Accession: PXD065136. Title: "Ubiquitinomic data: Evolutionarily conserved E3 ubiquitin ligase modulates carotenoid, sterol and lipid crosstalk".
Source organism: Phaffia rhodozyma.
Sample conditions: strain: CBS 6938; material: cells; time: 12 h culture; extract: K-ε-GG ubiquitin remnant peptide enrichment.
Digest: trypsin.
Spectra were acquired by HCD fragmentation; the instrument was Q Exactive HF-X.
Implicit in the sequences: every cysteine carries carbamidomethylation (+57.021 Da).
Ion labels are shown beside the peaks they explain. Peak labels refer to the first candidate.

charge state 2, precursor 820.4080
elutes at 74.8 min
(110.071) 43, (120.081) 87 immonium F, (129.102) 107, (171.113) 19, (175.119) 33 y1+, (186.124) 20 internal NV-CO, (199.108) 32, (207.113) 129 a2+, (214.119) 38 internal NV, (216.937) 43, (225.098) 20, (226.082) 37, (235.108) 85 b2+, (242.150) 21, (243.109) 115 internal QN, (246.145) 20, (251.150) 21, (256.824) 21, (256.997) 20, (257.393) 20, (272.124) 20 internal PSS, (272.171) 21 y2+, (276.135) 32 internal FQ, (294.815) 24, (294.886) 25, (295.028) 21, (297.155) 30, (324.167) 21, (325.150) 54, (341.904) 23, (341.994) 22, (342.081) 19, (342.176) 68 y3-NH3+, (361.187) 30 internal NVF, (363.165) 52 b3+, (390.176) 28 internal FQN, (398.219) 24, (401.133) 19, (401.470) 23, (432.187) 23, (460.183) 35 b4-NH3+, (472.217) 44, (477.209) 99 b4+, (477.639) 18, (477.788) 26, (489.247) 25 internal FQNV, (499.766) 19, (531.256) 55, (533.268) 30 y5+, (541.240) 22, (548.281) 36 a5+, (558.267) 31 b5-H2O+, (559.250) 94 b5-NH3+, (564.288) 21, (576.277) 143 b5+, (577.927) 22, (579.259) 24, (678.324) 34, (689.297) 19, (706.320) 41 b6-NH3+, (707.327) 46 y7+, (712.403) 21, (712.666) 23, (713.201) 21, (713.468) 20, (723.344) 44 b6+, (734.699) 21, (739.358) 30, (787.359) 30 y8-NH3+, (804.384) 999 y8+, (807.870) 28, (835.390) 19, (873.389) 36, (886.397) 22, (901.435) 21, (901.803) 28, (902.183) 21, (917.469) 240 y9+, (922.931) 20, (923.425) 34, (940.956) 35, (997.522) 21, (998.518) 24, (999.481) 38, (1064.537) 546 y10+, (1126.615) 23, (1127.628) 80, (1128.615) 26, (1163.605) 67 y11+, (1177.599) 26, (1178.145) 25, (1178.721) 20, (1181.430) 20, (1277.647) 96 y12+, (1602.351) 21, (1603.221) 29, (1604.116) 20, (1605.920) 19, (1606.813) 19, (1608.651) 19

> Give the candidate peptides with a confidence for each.
1. SFQNVFIPSSSSSPR (prob. 99%)